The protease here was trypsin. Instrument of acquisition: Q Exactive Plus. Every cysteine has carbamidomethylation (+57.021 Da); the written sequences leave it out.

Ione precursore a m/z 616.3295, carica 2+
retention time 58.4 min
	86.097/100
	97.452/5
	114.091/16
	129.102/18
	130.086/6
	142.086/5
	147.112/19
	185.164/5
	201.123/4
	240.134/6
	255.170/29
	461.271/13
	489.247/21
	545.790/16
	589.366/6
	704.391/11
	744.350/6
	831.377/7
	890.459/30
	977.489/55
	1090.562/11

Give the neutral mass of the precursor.
1230.644 Da, i.e. (m/z − 1.00728) × 2.

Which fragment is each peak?
147.11 y(1) +K
461.27 y(4) +SNI
589.37 y(5) +K
704.39 y(6) +D
890.46 y(8) +GE
977.49 y(9) +S
489.25 y(9) 2+
1090.56 y(10) +L
545.79 y(10) 2+
142.09 b(1) +[+42.0106]-V
255.17 b(2) +L
129.10 y(1)-H2O
130.09 y(1)-NH3
114.09 a(1)
201.12 LS internal
86.10 imm(L/I)

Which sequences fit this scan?
1. [+42.0106]-VLSGEDKSNIK | high, 99%